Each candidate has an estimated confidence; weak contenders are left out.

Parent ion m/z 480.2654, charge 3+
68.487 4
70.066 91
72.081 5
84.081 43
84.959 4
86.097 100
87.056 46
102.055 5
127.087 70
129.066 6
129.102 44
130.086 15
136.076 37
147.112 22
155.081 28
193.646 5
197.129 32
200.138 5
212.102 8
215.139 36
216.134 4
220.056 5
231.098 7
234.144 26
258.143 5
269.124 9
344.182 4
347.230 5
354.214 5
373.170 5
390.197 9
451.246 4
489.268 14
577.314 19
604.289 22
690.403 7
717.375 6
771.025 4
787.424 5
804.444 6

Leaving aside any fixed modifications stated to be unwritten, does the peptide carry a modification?
Yes, the following: acetylation on the N-terminus.

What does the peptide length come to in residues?
12 residues long.

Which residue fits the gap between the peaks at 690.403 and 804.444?
A gap of 114.041 fits asparagine (N), residue mass 114.043.

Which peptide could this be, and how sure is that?
[Acetyl]-FIKGFNLETSIK (high)

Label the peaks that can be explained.
- y(1), 147.11
- y(3), 347.23
- y(5), 577.31
- y(6), 690.40
- y(7), 804.44
- b(3)²⁺, 216.13
- y(1)-H2O, 129.10
- y(1)-NH3, 130.09
- y(7)-NH3, 787.42
- int LET, 344.18
- immonium K-NH3, 84.08
- immonium L/I, 86.10
- immonium N, 87.06
- immonium E, 102.06

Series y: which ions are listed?
y1, y3, y5, y6 and y7.